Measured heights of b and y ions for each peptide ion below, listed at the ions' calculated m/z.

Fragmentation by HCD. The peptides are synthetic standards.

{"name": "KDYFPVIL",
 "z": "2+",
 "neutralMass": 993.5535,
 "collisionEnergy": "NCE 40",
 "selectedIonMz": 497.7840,
 "m_z": [132.102, 244.129, 245.186, 326.160, 407.193, 441.307, 554.261, 651.314, 750.382, 863.466],
 "h": [74, 53, 53, 1, 23, 1, 100, 14, 29, 2],
 "ann": ["y1", "b2", "y2", "b5^2+", "b3", "y4", "b4", "b5", "b6", "b7"]}

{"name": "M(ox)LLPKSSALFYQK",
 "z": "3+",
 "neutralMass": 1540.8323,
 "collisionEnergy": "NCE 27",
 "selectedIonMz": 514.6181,
 "m_z": [147.113, 261.127, 275.171, 293.155, 349.697, 374.211, 387.215, 422.733, 438.235, 471.264, 472.248, 479.276, 536.295, 552.810, 584.822, 585.303, 634.341, 641.364, 697.906, 698.387, 769.424, 773.423, 844.460, 856.456, 943.488, 957.544, 1071.583, 1168.636],
 "h": [15, 26, 7, 8, 6, 29, 2, 4, 25, 11, 4, 2, 10, 2, 92, 100, 2, 56, 13, 35, 11, 3, 15, 8, 18, 4, 4, 2],
 "ann": ["y1", "b2", "y2", "y4^2+", "y5^2+", "b3", "b7^2+", "b8^2+", "y3", "b4", "y8^2+", "b9^2+", "y9^2+", "b10^2+", "y10^2+", "y4", "b11^2+", "y11^2+", "y12^2+", "y5", "y6", "b7", "b8", "y7", "y8", "b9", "y9", "y10"]}

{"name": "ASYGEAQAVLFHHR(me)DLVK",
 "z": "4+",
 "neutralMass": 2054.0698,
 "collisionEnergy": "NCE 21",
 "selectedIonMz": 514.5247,
 "m_z": [159.076, 379.161, 426.587, 450.266, 492.953, 516.632, 533.301, 559.646, 578.653, 579.241, 589.843, 633.008, 639.378, 662.018, 674.896, 707.299, 738.925, 774.444, 778.337, 838.965, 867.476],
 "h": [13, 1, 3, 3, 2, 5, 5, 3, 33, 1, 16, 100, 14, 20, 25, 2, 6, 12, 2, 3, 11],
 "ann": ["b2", "b4", "y10^3+", "y11^3+", "y12^3+", "y13^3+", "y8^2+", "y14^3+", "y15^3+", "b6", "y9^2+", "y16^3+", "y10^2+", "y17^3+", "y11^2+", "b7", "y12^2+", "y13^2+", "b8", "y14^2+", "y15^2+"]}

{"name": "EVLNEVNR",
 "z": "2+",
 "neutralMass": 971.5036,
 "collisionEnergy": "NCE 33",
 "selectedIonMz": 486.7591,
 "m_z": [175.119, 229.118, 289.162, 372.704, 388.230, 456.245, 517.273, 631.316, 744.400, 843.468],
 "h": [33, 25, 20, 2, 36, 2, 41, 100, 97, 3],
 "ann": ["y1", "b2", "y2", "y6^2+", "y3", "b4", "y4", "y5", "y6", "y7"]}

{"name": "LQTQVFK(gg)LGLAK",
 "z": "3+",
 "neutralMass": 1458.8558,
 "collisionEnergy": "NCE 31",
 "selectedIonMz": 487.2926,
 "m_z": [147.113, 218.150, 242.150, 251.173, 331.234, 343.198, 372.242, 388.255, 445.777, 471.256, 495.311, 501.340, 559.340, 565.322, 570.325, 609.864, 657.382, 673.893, 717.393, 743.477, 890.546, 959.531, 989.614, 1072.615, 1117.673],
 "h": [34, 39, 64, 1, 11, 9, 10, 84, 36, 21, 11, 100, 4, 1, 24, 27, 4, 10, 6, 57, 71, 2, 46, 1, 3],
 "ann": ["y1", "y2", "b2", "y5^2+", "y3", "b3", "y6^2+", "y4", "y7^2+", "b4", "y8^2+", "y5", "y9^2+", "b9^2+", "b5", "y10^2+", "b11^2+", "y11^2+", "b6", "y6", "y7", "b7", "y8", "b8", "y9"]}

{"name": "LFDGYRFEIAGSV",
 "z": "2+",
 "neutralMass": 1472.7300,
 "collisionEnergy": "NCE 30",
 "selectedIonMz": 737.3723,
 "m_z": [118.086, 205.118, 261.160, 262.140, 333.177, 376.187, 514.745, 571.287, 635.317, 752.373, 878.473, 899.441, 1028.484, 1041.536, 1098.558, 1141.568, 1212.605, 1213.585, 1269.626, 1356.658, 1360.653],
 "h": [32, 70, 25, 22, 10, 11, 17, 8, 33, 9, 12, 8, 84, 7, 19, 57, 57, 100, 45, 11, 10],
 "ann": ["y1", "y2", "b2", "y3", "y4", "b3", "b8^2+", "b9^2+", "b11^2+", "b6", "y8", "b7", "b8", "y9", "y10", "b9", "b10", "y11", "b11", "b12", "y12"]}

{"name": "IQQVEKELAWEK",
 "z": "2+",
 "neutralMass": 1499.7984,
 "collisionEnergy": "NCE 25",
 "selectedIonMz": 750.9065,
 "m_z": [147.113, 242.150, 276.155, 370.208, 462.235, 533.272, 630.335, 694.364, 903.493, 1032.536, 1039.578, 1131.604, 1259.663],
 "h": [25, 100, 50, 50, 50, 25, 100, 75, 25, 75, 25, 75, 100],
 "ann": ["y1", "b2", "y2", "b3", "y3", "y4", "y10^2+", "y11^2+", "y7", "y8", "b9", "y9", "y10"]}

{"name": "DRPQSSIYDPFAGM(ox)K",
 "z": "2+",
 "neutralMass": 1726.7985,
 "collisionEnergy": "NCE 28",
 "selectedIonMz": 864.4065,
 "m_z": [147.113, 272.135, 294.148, 351.170, 422.207, 580.273, 653.807, 666.328, 689.325, 717.836, 728.842, 781.355, 784.395, 806.893, 944.418, 947.458, 1062.485, 1306.606, 1377.643, 1434.665, 1456.678],
 "h": [5, 6, 4, 11, 7, 5, 1, 49, 2, 5, 1, 1, 5, 11, 1, 13, 100, 7, 10, 6, 1],
 "ann": ["y1", "b2", "y2", "y3", "y4", "b10^2+", "b11^2+", "y6", "b12^2+", "b13^2+", "y13^2+", "y7", "b7", "y14^2+", "y8", "b8", "b9", "b11", "b12", "b13", "y13"]}

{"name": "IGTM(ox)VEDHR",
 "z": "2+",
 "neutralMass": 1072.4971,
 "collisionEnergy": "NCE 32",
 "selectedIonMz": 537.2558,
 "m_z": [171.113, 175.119, 272.160, 312.178, 328.162, 401.679, 419.196, 427.205, 452.203, 480.714, 518.264, 556.247, 655.316, 762.334, 802.351, 899.393, 903.399, 960.420],
 "h": [14, 16, 7, 100, 2, 21, 7, 9, 31, 60, 2, 36, 44, 7, 16, 2, 6, 24],
 "ann": ["b2", "y1", "b3", "y2", "y5^2+", "y6^2+", "b4", "y3", "y7^2+", "y8^2+", "b5", "y4", "y5", "b7", "y6", "b8", "y7", "y8"]}

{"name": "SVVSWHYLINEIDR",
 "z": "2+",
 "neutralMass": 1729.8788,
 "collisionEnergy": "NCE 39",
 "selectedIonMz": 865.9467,
 "m_z": [175.119, 187.108, 286.176, 290.146, 373.208, 403.230, 532.273, 586.807, 646.315, 696.346, 759.400, 859.410, 872.484, 972.494, 1035.547, 1172.606, 1358.685, 1445.717, 1544.786],
 "h": [79, 100, 25, 7, 13, 19, 7, 12, 20, 7, 30, 4, 56, 2, 82, 44, 9, 13, 2],
 "ann": ["y1", "b2", "b3", "y2", "b4", "y3", "y4", "y9^2+", "y5", "b6", "y6", "b7", "y7", "b8", "y8", "y9", "y10", "y11", "y12"]}

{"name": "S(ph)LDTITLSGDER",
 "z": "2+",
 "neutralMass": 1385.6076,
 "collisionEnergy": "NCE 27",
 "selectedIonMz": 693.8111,
 "m_z": [175.119, 281.090, 304.162, 396.117, 476.210, 497.164, 563.242, 676.326, 777.374, 890.458, 991.505, 1106.532],
 "h": [11, 8, 16, 4, 14, 8, 35, 37, 100, 35, 33, 15],
 "ann": ["y1", "b2", "y2", "b3", "y4", "b4", "y5", "y6", "y7", "y8", "y9", "y10"]}